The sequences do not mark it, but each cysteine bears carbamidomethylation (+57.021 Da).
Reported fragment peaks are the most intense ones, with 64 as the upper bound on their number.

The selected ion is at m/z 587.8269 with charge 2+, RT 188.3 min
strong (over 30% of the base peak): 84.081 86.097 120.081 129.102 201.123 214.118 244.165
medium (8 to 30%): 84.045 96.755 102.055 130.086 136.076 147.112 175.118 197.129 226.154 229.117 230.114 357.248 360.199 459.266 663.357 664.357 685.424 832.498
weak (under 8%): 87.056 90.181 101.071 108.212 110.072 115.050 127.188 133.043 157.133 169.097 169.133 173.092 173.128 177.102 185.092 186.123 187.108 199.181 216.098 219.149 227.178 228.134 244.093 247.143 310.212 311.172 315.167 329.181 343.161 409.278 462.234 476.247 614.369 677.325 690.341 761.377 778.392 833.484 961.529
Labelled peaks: 147.112: y1 +K; 244.165: y2 +P; 357.248: y3 +I; 685.424: y6 +VTQ; 832.498: y7 +F; 961.529: y8 +E; 115.050: b2 +GG; 214.118: b3 +V; 343.161: b4 +E; 690.341: b7 +FVT; 129.102: y1-18; 130.086: y1-17; 226.154: y2-18; 87.056: a2; 186.123: a3; 315.167: a4; 173.128: int VT-28; 201.123: int VT; 219.149: int FV-28; 229.117: int VE; 230.114: int TQ; 247.143: int FV; 311.172: int VTQ-18; 329.181: int VTQ; 476.247: int FVTQ; 84.045: imm E-18; 84.081: imm K-17; 86.097: imm L/I; 101.071: imm Q; 102.055: imm E; 120.081: imm F
Match: GGVEFVTQIPK
Posterior probability: 99%
Calculated monoisotopic mass: 1173.6394 Da; Precursor error: -0.1 ppm; Share of listed intensity explained: 74%; Bond coverage: 8 of 10; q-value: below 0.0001; Protein match: Luciferin 4-monooxygenase (TRIADDRAFT_29779, B3S5F9); Location: 500-510

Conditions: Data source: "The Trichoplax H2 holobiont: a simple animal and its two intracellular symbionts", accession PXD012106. In terms of species, the sample is from Trichoplax sp. H2. Recorded for this sample: material: whole animals. enzyme=trypsin. Measured on Q Exactive (HCD).